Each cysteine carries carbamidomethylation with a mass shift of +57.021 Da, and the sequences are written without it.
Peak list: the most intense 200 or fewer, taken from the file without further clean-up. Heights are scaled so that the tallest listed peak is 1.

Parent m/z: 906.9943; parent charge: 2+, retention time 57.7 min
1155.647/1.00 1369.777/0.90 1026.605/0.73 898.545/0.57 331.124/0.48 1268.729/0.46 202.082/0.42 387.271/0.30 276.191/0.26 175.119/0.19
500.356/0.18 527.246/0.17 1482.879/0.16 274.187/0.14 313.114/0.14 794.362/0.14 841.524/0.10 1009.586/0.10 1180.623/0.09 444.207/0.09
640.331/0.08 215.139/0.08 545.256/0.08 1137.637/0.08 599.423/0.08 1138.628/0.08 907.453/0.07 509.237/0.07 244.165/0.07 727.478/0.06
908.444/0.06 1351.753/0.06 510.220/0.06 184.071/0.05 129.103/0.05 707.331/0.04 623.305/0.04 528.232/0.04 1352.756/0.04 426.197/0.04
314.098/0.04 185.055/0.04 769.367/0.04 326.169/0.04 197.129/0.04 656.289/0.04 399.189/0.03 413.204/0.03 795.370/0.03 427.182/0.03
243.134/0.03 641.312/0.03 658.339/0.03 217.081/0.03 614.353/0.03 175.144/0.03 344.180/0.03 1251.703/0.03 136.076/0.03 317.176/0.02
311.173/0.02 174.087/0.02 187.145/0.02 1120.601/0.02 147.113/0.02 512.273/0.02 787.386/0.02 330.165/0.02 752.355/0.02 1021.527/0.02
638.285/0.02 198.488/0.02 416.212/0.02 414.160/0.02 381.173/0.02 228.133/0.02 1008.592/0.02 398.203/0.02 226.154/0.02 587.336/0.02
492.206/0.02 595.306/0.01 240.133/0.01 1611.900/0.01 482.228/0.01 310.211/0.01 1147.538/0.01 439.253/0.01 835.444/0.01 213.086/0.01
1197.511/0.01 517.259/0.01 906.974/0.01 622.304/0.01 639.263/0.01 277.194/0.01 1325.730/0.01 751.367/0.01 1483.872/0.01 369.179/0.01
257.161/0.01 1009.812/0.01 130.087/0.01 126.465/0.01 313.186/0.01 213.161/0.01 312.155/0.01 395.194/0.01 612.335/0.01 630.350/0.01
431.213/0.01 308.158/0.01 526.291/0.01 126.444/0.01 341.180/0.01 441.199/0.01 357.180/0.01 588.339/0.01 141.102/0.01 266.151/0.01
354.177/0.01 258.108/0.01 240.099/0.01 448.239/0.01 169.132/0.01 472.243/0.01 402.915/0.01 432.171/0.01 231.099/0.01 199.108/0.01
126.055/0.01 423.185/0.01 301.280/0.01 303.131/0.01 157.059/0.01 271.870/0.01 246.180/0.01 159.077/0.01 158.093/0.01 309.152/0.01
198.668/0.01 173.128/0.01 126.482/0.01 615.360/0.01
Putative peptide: NSEITLEQGNQVIIVR (very strong)
Molecular formula: C77H133N23O27
Calculated mass: 1811.9741 Da
Explained intensity: 76%
Cleavages seen: 14 of 15
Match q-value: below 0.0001
Species: Sordaria macrospora
Assignments: 158.093 -> y1-NH3, 174.087 -> a2, 175.119 -> y1, 184.071 -> b2-H2O, 185.055 -> b2-NH3, 187.145 -> internal IT-CO, 197.129 -> internal IT-H2O, 202.082 -> b2, 213.161 -> internal VI, 215.139 -> internal IT, 217.081 -> internal SE, 228.133 -> internal QV, 240.099 -> internal EQ-H2O, 243.134 -> internal EI, 257.161 -> y2-NH3, 258.108 -> internal EQ, 274.187 -> y2, 303.131 -> a3, 312.155 -> internal SEI-H2O, 313.114 -> b3-H2O, 314.098 -> b3-NH3, 326.169 -> internal EIT-H2O, 330.165 -> internal SEI, 331.124 -> b3, 344.180 -> internal EIT, 387.271 -> y3, 416.212 -> a4, 426.197 -> b4-H2O, 427.182 -> b4-NH3, 431.213 -> internal SEIT, 444.207 -> b4, 472.243 -> internal TLEQ, 500.356 -> y4, 517.259 -> a5, 527.246 -> b5-H2O, 528.232 -> b5-NH3, 545.256 -> b5, 599.423 -> y5, 630.350 -> a6, 640.331 -> b6-H2O, 641.312 -> b6-NH3, 658.339 -> b6, 727.478 -> y6, 769.367 -> b7-H2O, 787.386 -> b7, 841.524 -> y7, 898.545 -> y8, 1009.586 -> y9-NH3, 1026.605 -> y9, 1137.637 -> y10-H2O, 1155.647 -> y10, 1251.703 -> y11-NH3, 1268.729 -> y11, 1369.777 -> y12, 1611.900 -> y14

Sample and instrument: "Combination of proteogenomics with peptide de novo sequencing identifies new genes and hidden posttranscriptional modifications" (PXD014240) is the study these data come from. The sample under study is from Sordaria macrospora. Protein cleavage by trypsin.